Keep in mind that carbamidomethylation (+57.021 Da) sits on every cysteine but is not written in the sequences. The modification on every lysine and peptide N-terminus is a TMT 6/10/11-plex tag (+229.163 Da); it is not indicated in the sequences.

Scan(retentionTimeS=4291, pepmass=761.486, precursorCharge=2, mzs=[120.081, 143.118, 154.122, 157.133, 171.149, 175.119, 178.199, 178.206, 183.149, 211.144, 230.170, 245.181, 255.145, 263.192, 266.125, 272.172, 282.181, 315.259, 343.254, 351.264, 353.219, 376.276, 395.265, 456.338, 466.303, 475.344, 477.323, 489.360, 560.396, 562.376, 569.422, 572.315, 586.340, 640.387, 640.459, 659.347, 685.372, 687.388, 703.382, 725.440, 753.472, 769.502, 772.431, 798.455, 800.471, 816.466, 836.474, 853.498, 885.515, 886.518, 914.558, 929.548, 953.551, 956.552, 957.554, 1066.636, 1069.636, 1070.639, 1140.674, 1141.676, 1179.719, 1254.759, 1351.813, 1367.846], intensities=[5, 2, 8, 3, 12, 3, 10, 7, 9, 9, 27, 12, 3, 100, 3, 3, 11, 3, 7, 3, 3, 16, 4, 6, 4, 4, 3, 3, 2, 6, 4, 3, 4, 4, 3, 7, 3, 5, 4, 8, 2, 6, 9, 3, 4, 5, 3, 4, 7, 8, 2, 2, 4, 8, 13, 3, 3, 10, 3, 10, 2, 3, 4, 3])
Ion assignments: y1 +K at 376.28 | y2 +T at 477.32 | y3 +Y at 640.39 | y4 +I at 753.47 | y6 +AE at 953.55 | y7 +L at 1066.64 | y8 +L at 1179.72 | b1 +L at 343.25 | b2 +L at 456.34 | b3 +L at 569.42 | b4 +A at 640.46 | b5 +E at 769.50 | a1 at 315.26 | cleaved tag at 230.17
Hits: {"LLLAEIYTK": 0.90}
Elemental formula: C67[13C]8H126N12[15N]2O18
Protein match: 4-trimethylaminobutyraldehyde dehydrogenase (Aldh9a1, Q9JLJ2)
Protein's organism: Mus musculus
Precursor neutral mass: 1520.957 Da
Cleavage: one end was not made by the enzyme
Order taken from the database: none

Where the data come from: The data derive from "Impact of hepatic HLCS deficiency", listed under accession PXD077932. In terms of species, the sample is from Mus musculus. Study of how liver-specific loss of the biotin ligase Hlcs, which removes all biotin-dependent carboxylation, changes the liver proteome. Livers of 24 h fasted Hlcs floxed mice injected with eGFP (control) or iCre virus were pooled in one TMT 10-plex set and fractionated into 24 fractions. Sample conditions: run type: fraction series; material: liver; genotype: Hlcs floxed; time: 24 h fasted; tmt mix: eGFP-injected control and iCre-injected Hlcs liver knockout; fraction: 24. Proteins were cut into peptides with trypsin. The instrument in this experiment was Orbitrap Fusion Lumos; ions were fragmented by HCD.